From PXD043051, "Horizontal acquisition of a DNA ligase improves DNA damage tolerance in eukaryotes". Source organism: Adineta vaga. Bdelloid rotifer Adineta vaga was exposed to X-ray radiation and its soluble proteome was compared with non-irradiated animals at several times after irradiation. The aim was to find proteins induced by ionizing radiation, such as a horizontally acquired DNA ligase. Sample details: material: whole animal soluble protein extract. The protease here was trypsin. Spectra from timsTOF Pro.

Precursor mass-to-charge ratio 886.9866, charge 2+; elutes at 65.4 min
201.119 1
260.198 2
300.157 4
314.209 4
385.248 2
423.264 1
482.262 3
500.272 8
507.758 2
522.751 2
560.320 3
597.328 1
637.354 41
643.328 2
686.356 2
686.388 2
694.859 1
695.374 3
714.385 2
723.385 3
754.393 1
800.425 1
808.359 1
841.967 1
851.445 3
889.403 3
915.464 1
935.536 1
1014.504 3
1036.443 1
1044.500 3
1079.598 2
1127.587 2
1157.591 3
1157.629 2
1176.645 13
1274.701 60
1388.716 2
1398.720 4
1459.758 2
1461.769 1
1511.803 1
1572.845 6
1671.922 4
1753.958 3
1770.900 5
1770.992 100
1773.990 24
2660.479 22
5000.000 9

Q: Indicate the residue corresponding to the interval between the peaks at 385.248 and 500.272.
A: A residue mass of 115.027, that of aspartate (D), matches the observed gap of 115.024.

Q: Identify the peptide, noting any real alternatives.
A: TVLADPPGSVLYHYIK
Estimated confidence: almost certain

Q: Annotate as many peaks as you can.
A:
260.198 → y2
423.264 → y3
560.320 → y4
723.385 → y5
935.536 → y7
1079.598 → y9
1176.645 → y10
637.354 → y11^2+
1388.716 → y12
694.859 → y12^2+
1459.758 → y13
1572.845 → y14
1671.922 → y15
314.209 → b3
385.248 → b4
500.272 → b5
597.328 → b6
686.356 → y12-NH3^2+
482.262 → b5-H2O
300.157 → int LAD